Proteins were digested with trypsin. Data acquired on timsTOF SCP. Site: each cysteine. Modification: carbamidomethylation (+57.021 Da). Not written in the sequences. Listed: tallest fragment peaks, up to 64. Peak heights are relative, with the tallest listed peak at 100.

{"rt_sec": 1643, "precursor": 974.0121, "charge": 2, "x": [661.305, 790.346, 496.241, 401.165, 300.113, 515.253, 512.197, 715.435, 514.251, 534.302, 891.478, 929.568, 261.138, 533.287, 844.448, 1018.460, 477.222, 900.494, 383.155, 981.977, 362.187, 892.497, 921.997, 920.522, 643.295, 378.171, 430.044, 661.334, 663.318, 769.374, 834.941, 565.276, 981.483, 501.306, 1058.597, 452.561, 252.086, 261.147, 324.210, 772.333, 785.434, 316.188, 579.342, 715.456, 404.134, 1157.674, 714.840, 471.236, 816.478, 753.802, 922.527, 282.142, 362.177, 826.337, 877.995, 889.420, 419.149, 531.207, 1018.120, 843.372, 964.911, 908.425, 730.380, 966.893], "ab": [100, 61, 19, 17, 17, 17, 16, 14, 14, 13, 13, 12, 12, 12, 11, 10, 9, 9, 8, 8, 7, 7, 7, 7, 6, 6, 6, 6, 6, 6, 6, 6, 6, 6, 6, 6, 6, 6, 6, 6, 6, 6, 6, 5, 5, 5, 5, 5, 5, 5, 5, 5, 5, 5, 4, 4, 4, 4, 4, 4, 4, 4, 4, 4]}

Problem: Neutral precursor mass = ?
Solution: It comes to 1946.010 Da, via (m/z − 1.00728) × 2.

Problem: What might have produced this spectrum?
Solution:
- TLTGKTITLEVEPSDTIE: almost certain

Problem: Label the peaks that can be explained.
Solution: y2 at 261.147; y3 at 362.187; y4 at 477.222; y6 at 661.305; y7 at 790.346; y8 at 889.420; y9 at 1018.460; b3 at 316.188; b5 at 501.306; b7 at 715.435; b8 at 816.478; b9 at 929.568; b10 at 1058.597; b11 at 1157.674; b11(2+) at 579.342; b17(2+) at 900.494; y6-18 at 643.295; y7-18 at 772.333; b16-18(2+) at 834.941; b17-18(2+) at 891.478; int PSDT at 401.165; int PSDTI at 514.251

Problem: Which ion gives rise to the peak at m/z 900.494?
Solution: m/z 900.494 = b17(2+); the first 17 residues (TLTGKTITLEVEPSDTI), charge 2+.

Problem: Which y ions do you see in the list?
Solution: y2, y3, y4, y6, y7, y8 and y9.